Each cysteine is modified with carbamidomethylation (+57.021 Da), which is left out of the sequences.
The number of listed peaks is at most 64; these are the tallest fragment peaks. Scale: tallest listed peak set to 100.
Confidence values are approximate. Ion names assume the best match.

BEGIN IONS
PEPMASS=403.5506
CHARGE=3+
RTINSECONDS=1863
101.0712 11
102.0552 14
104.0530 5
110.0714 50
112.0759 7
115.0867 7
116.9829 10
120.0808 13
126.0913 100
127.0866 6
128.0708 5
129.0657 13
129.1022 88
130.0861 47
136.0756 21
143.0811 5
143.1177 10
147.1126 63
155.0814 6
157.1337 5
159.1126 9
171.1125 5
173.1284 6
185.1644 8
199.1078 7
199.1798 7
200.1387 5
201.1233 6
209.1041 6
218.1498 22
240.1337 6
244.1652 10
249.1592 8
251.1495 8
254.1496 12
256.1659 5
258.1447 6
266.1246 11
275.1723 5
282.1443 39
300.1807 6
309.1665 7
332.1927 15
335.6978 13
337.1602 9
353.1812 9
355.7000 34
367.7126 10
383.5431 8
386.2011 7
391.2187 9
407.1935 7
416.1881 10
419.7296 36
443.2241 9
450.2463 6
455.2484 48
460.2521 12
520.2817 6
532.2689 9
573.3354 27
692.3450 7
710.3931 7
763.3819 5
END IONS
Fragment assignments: 101.0712 immonium Q, 102.0552 immonium E, 110.0714 immonium H, 129.0657 int. AG, 129.1022 y(1)-H2O, 130.0861 y(1)-NH3, 147.1126 y(1), 200.1387 y(2)-H2O, 201.1233 y(2)-NH3, 209.1041 int. AH, 218.1498 y(2), 251.1495 int. HL, 258.1447 y(3)-NH3, 266.1246 int. GAH, 275.1723 y(3), 282.1443 b(2)-H2O, 332.1927 y(4), 337.1602 int. AGAH, 353.1812 b(3)-H2O, 355.7000 y(7)(2+), 391.2187 y(8)(2+), 419.7296 y(9)(2+), 443.2241 y(5)-NH3, 450.2463 int. AHLQ, 455.2484 y(10)(2+), 460.2521 y(5), 573.3354 y(6), 710.3931 y(7)
Hits:
#1 [+42.0106]-EKAGAHLQGGAK [95%]
Calculated monoisotopic mass: 1207.6309 Da | Precursor mass error: -0.8 ppm | Explained intensity: 62% | Source protein: Glyceraldehyde-3-phosphate dehydrogenase (GAPDH, P04406)

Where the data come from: Organism(s): Homo sapiens. The sample: material: colorectal tissue, microdissected cells (FFPE); clinical group: adenoma. Dissociation method: HCD.